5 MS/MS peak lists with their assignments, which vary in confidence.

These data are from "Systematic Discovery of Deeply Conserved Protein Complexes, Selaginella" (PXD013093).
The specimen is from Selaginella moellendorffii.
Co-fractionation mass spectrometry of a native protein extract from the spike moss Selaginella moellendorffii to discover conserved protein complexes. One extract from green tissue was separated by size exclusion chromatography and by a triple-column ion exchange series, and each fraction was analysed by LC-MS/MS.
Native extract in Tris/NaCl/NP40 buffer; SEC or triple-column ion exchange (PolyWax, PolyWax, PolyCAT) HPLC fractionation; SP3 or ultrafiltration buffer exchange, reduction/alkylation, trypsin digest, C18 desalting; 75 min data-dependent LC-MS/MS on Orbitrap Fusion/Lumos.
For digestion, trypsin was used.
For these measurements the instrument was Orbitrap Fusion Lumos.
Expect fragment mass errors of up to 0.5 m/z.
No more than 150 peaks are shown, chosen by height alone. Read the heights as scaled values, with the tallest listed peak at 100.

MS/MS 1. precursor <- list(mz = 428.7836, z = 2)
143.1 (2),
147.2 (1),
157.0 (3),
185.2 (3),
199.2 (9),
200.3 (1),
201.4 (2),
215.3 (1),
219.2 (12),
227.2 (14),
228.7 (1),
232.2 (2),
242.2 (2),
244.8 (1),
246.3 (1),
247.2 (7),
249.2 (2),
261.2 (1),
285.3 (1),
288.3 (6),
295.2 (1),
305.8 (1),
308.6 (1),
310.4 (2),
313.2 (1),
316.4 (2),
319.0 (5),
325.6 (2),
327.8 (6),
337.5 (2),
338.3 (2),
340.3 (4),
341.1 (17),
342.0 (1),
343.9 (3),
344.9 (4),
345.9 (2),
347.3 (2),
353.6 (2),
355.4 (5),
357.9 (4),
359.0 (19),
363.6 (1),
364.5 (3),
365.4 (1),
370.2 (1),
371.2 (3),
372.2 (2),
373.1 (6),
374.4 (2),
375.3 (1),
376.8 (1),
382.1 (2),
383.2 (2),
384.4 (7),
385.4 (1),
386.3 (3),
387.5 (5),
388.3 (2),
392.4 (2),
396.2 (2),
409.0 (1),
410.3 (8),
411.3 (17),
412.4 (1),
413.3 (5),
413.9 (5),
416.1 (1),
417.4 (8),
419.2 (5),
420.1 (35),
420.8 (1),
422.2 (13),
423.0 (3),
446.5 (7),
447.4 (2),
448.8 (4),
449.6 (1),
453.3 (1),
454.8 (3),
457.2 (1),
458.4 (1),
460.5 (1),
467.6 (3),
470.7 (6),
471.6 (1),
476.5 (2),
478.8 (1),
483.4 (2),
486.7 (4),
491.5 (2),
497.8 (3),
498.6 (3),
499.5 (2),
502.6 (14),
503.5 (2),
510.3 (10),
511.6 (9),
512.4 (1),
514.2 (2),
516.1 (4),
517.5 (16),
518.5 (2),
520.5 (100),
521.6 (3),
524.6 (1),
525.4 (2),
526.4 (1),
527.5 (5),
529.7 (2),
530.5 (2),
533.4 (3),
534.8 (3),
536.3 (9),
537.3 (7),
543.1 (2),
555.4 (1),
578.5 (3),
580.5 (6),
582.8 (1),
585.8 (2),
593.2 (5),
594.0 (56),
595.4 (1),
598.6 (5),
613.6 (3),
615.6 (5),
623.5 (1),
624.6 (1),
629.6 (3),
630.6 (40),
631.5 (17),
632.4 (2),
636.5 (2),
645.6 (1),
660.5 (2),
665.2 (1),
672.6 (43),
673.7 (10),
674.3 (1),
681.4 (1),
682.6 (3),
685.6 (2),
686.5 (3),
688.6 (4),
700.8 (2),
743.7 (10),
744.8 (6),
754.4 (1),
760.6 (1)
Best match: LILATLGR
Match probability: 40%
Lower-ranked matches: LLLATLGR - 40%; something unlisted - 20%
Fragment ions (first sequence): a2 at 199.2 | b2 at 227.2 | y2 at 232.2 | b3 at 340.3 | b4 at 411.3 | b4+i at 412.4 | parent-H2O²⁺ at 420.1 | y4 at 446.5 | y4+i at 447.4 | y5 at 517.5 | y5+i at 518.5 | y6 at 630.6 | y6+i at 631.5 | b7 at 682.6 | y7 at 743.7 | y7+i at 744.8

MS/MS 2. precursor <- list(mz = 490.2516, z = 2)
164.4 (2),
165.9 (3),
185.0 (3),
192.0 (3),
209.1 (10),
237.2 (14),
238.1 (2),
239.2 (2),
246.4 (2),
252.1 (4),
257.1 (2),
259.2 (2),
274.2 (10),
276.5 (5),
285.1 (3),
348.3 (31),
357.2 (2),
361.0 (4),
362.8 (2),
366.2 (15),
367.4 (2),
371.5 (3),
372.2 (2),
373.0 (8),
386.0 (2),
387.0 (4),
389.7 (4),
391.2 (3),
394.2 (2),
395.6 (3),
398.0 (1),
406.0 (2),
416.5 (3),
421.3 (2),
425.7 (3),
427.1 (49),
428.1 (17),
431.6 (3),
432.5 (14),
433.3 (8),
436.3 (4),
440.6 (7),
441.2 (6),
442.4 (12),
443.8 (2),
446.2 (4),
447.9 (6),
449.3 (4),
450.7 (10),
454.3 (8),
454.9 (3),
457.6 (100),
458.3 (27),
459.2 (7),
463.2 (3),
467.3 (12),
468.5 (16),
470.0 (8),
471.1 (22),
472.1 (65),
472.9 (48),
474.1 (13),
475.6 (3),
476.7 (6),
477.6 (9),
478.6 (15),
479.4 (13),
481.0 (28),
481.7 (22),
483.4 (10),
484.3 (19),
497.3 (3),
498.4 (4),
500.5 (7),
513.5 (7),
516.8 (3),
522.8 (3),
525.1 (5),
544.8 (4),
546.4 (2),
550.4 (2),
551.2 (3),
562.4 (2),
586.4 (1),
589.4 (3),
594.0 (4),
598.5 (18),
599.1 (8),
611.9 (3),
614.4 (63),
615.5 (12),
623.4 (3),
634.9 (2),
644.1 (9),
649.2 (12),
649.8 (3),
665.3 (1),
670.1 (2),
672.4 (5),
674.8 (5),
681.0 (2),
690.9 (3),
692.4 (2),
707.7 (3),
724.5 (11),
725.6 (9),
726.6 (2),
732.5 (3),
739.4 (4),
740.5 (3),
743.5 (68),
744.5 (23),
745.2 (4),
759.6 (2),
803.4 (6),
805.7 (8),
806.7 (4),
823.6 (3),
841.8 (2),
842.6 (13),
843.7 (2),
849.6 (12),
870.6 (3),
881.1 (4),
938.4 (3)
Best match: HVEPSPSAR
Match probability: 55%
Lower-ranked matches: something unlisted - 45%
Fragment ions: b2 at 237.2 | b3-H2O at 348.3 | b3 at 366.2 | b3+i at 367.4 | b4 at 463.2 | b5 at 550.4 | y6 at 614.4 | y6+i at 615.5 | y7 at 743.5 | y7+i at 744.5 | y8 at 842.6 | y8+i at 843.7

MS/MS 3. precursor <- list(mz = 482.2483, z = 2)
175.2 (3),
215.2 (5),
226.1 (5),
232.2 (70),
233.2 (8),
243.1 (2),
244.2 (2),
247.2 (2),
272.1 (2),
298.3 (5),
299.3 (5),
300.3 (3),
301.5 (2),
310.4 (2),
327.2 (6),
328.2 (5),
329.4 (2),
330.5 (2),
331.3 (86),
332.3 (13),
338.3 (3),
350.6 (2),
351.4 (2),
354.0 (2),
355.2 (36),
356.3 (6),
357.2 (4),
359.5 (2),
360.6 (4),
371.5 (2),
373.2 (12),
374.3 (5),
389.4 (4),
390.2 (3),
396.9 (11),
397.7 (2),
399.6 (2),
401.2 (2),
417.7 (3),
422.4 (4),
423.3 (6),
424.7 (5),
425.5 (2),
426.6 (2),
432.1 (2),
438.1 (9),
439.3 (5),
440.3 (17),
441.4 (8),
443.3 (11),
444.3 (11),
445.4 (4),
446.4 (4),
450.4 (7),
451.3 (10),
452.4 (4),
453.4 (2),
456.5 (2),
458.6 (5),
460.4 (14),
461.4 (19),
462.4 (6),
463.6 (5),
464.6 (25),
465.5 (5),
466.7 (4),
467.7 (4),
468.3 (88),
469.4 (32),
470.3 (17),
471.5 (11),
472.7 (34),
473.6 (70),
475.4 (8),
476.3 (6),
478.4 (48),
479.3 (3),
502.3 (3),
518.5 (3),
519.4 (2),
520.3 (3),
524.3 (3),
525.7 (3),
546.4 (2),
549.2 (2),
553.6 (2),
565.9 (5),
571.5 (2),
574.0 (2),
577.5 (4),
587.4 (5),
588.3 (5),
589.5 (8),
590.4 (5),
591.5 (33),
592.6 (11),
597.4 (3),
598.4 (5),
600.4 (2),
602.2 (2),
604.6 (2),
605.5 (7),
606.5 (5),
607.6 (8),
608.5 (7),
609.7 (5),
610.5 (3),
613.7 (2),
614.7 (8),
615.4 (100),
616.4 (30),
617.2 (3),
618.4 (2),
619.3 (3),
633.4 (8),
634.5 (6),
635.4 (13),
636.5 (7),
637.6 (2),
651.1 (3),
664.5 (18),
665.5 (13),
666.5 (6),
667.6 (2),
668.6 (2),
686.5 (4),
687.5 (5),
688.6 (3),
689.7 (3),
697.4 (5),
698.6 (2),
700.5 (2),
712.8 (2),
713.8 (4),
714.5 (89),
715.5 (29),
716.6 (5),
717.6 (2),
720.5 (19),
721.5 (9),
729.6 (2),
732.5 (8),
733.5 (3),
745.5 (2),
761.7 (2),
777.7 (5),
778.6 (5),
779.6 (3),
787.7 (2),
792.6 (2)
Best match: ENIIFDGR
Match probability: 55%
Lower-ranked matches: something unlisted - 45%
Fragment ions: y1 at 175.2 | b2-H2O at 226.1 | y2 at 232.2 | b2 at 244.2 | parent-H2O²⁺ at 473.6 | y6 at 720.5 | y6+i at 721.5

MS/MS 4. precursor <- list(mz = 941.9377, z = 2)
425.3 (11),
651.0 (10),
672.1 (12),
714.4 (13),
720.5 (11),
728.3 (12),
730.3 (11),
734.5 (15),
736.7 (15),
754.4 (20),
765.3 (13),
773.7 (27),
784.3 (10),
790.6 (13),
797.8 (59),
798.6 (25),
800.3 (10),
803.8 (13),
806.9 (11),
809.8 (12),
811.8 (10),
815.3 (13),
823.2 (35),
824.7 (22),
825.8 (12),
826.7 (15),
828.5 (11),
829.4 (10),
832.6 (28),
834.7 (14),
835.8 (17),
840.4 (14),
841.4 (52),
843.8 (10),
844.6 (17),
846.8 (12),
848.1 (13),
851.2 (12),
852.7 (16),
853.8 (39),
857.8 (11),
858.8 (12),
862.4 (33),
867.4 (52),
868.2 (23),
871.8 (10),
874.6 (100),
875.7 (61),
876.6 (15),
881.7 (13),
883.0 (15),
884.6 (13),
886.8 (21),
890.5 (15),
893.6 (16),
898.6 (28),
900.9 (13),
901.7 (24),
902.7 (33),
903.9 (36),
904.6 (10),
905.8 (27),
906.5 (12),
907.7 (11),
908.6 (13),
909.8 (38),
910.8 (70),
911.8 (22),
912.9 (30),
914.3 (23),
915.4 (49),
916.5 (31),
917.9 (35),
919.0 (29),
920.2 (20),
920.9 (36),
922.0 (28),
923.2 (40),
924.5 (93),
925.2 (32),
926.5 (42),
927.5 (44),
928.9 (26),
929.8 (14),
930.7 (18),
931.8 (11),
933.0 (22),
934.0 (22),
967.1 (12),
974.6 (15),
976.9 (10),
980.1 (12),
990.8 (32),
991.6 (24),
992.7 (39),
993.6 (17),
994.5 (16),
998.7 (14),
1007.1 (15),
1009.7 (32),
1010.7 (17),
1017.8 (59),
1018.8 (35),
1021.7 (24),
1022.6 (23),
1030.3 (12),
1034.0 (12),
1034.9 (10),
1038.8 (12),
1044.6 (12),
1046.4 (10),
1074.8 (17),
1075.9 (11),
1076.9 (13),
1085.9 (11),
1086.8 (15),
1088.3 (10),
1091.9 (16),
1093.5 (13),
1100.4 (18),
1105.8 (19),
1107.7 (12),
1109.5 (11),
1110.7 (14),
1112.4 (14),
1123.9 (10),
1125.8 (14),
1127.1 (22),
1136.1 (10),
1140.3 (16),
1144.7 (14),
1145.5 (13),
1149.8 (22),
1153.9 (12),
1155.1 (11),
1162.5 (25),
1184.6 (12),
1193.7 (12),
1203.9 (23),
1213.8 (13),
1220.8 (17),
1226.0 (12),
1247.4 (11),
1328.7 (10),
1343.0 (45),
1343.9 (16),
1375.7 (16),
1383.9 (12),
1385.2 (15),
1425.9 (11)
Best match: TTSPFEAQM(ox)PGPDVFSR
Match probability: 30%
Lower-ranked matches: something unlisted - 70%
Fragment ions: y6 at 720.5 | b7 at 734.5 | y14²⁺ at 797.8 | b8 at 862.4 | y8 at 874.6 | y8+i at 875.7 | parent-H2O²⁺ at 933.0 | b9 at 1009.7 | b9+i at 1010.7 | y9 at 1021.7 | y10 at 1149.8 | y11 at 1220.8 | b13 at 1375.7

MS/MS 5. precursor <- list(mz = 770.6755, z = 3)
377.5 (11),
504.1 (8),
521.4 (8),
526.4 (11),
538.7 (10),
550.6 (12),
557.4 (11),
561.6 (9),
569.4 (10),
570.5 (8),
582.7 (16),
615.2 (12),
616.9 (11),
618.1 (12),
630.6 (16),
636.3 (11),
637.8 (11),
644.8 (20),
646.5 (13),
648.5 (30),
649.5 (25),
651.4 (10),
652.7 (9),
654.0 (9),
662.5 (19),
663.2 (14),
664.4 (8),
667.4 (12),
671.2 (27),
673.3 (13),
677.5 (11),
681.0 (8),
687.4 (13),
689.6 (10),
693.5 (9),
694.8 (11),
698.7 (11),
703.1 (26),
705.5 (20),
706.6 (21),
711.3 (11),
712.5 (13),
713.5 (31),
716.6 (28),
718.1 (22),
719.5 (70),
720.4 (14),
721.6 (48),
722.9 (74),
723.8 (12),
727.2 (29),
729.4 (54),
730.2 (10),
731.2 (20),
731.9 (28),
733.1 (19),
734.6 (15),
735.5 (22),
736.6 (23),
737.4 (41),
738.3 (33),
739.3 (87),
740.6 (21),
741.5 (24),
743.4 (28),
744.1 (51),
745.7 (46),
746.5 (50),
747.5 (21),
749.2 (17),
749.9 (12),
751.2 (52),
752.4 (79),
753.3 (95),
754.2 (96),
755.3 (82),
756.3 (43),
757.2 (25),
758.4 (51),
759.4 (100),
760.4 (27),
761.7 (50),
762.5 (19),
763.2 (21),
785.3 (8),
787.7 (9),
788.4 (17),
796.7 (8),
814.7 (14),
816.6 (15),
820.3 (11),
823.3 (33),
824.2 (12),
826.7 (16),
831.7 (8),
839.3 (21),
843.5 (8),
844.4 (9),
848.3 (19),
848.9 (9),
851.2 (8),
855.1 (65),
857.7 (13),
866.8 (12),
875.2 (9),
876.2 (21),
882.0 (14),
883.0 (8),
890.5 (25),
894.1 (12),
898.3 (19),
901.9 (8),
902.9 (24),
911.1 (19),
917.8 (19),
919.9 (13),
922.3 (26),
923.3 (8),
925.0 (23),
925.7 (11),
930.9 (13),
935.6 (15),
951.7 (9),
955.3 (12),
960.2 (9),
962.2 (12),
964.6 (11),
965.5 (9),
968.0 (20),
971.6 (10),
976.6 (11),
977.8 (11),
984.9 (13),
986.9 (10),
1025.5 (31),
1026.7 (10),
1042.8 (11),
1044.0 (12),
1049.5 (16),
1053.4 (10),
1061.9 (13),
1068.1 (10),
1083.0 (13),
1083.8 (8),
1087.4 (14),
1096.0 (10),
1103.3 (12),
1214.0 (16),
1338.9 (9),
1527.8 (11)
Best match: KQSEGATNEDNSNSEASALDSR
Match probability: 70%
Lower-ranked matches: something unlisted - 30%
Fragment ions: y6 at 648.5 | y7 at 719.5 | y7+i at 720.4 | b14-H2O²⁺ at 722.9 | b14²⁺ at 731.9 | b16²⁺ at 831.7 | y8 at 848.3 | y16²⁺ at 855.1 | y9 at 935.6 | y10 at 1049.5